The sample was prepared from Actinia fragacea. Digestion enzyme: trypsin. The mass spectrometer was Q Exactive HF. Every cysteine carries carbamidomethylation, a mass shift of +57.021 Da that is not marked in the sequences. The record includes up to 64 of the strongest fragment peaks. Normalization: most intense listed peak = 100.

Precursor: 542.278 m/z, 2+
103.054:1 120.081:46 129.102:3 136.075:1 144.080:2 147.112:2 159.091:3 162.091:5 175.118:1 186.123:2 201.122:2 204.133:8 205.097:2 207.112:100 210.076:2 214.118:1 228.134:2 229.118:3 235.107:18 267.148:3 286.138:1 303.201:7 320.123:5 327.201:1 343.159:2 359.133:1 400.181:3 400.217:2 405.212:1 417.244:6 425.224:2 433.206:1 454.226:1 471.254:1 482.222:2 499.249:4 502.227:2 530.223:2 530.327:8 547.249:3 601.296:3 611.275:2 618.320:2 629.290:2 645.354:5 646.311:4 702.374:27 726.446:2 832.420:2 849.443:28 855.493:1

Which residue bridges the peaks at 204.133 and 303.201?
The gap comes to 99.068. The residue that fits is valine (V), residue mass 99.068.

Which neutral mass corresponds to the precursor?
M = (m/z − 1.00728) × 2 = 1082.541 Da.

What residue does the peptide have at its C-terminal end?
Lysine (K).

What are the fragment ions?
147.112 -> y1 +K, 204.133 -> y2 +G, 303.201 -> y3 +V, 417.244 -> y4 +N, 530.327 -> y5 +L, 645.354 -> y6 +D, 702.374 -> y7 +G, 849.443 -> y8 +F, 425.224 -> y8²⁺, 235.107 -> b2 +SF, 129.102 -> y1-H2O, 186.123 -> y2-H2O, 400.217 -> y4-NH3, 832.420 -> y8-NH3, 207.112 -> a2, 201.122 -> DL-CO internal, 205.097 -> FG internal, 214.118 -> NV internal, 228.134 -> LN internal, 229.118 -> DL internal, 286.138 -> GDL internal, 320.123 -> FGD internal, 327.201 -> LNV internal, 343.159 -> DLN internal, 400.181 -> GDLN internal, 433.206 -> FGDL internal, 120.081 -> imm F

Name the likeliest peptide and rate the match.
SFFGDLNVGK
Reliability: confident, 99%

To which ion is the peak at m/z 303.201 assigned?
What appears at m/z 303.201 is y3, namely the last 3 residues (VGK), charge 1+.